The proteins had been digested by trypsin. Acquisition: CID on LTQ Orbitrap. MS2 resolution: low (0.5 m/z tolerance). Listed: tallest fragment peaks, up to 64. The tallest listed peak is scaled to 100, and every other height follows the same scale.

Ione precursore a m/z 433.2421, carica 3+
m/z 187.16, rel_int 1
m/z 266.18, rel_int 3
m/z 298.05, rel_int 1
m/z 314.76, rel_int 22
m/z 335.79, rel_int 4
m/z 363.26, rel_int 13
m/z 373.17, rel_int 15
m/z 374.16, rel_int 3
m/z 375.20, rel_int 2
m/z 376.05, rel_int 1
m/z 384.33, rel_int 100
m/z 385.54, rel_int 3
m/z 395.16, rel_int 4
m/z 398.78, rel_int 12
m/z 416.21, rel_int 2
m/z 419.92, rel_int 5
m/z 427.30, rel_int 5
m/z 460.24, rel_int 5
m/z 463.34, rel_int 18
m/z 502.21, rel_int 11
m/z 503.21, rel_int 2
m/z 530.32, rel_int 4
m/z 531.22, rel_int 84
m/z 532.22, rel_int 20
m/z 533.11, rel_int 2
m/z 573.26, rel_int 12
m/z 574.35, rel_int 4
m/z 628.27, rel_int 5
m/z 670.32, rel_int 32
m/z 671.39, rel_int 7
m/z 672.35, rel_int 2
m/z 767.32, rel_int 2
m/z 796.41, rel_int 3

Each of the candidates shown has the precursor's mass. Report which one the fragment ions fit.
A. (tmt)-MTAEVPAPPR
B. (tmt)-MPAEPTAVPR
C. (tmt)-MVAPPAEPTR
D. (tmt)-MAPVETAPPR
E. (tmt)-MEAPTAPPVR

C, namely (tmt)-MVAPPAEPTR.

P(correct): 99%
What each peak is: y(7)^2 (384.33) | b(3) (531.22) | y(6) (670.32) | b(4)^2 (314.76) | b(3) 13C (532.22) | b(7)^2 (463.34) | y(3) (373.17) | b(5)^2 (363.26) | b(6)^2 (398.78) | y(5) (573.26) | y(4) (502.21) | y(6) 13C (671.39) | precursor-H2O^3 (427.30) | b(2) (460.24) | y(8)^2 (419.92) | b(4) (628.27) | y(6)^2 (335.79) | y(5) 13C (574.35) | b(6) (796.41) | y(3) 13C (374.16) | y(7) (767.32)